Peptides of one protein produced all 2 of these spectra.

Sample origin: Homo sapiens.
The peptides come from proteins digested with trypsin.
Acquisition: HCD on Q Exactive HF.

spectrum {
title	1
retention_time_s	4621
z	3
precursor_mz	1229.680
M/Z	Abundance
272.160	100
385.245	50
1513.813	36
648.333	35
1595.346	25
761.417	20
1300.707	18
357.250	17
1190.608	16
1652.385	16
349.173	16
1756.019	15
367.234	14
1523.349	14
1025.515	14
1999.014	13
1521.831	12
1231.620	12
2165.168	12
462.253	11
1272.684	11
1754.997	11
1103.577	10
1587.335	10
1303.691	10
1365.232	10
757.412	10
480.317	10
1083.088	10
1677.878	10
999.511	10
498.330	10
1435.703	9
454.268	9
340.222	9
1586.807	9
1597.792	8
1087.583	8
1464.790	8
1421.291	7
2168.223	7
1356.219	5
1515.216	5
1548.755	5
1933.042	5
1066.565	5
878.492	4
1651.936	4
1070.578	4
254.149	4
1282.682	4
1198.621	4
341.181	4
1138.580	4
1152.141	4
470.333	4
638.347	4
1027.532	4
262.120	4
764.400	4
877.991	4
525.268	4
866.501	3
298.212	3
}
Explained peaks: 349.173 [y3]; 462.253 [y4]; 648.333 [y5]; 761.417 [y6]; 1103.577 [y9]; 1190.608 [y10]; 1303.691 [y11]; 1513.813 [y13]; 757.412 [y13++]; 1754.997 [y15]; 877.991 [y15++]; 2165.168 [y19]; 1083.088 [y19++]; 1300.707 [y23++]; 1421.291 [y25++]; 1464.790 [y26++]; 1521.831 [y27++]; 1595.346 [y28++]; 272.160 [b3]; 385.245 [b4]; 498.330 [b5]; 1272.684 [b12]; 1933.042 [b18]; 1087.583 [b20++]; 1356.219 [y24-NH3++]; 1586.807 [y28-NH3++]; 254.149 [b3-H2O]; 367.234 [b4-H2O]; 480.317 [b5-H2O]; 1070.578 [b10-NH3]; 357.250 [a4]; 470.333 [a5]; 262.120 [internal-FN]; 298.212 [internal-LAL]; 454.268 [internal-PDLK]; 878.492 [y15++ M+1]
Top hit: SLALIFNSLQGQLHPTPDLKPLLSNEVIWLDSK (prob. 99%)

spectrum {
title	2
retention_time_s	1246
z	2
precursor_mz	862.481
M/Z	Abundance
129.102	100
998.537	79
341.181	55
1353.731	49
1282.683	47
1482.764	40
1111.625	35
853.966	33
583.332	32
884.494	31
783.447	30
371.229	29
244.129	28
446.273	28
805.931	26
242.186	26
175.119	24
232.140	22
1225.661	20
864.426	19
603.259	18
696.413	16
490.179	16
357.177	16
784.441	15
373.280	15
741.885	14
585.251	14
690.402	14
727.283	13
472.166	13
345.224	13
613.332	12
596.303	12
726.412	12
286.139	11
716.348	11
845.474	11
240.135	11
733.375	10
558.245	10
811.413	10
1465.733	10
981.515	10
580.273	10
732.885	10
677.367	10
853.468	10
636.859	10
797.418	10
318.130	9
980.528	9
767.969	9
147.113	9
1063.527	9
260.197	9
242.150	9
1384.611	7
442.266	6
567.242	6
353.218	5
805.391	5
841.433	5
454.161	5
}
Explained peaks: 175.119 [y1]; 232.140 [y2]; 345.224 [y3]; 446.273 [y4]; 583.332 [y5]; 696.413 [y6]; 783.447 [y7]; 884.494 [y8]; 998.537 [y9]; 1111.625 [y10]; 1225.661 [y11]; 1282.683 [y12]; 1353.731 [y13]; 677.367 [y13++]; 1482.764 [y14]; 741.885 [y14++]; 805.931 [y15++]; 242.186 [b2]; 371.229 [b3]; 442.266 [b4]; 613.332 [b6]; 726.412 [b7]; 980.528 [y9-H2O]; 981.515 [y9-NH3]; 1465.733 [y14-NH3]; 732.885 [y14-H2O++]; 733.375 [y14-NH3++]; 797.418 [y15-NH3++]; 353.218 [b3-H2O]; 596.303 [b6-NH3]; 853.468 [parent-H2O++]; 853.966 [parent-NH3++]
Top hit: LKEAGNINTSLHTLGR (prob. 99%)

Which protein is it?
Kinesin-like protein KIF20A (KIF20A, O95235).

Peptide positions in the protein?
SLALIFNSLQGQLHPTPDLKPLLSNEVIWLDSK (183-215), LKEAGNINTSLHTLGR (424-439).

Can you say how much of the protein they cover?
The sequence coverage is 49 of 890 residues, equal to 6%.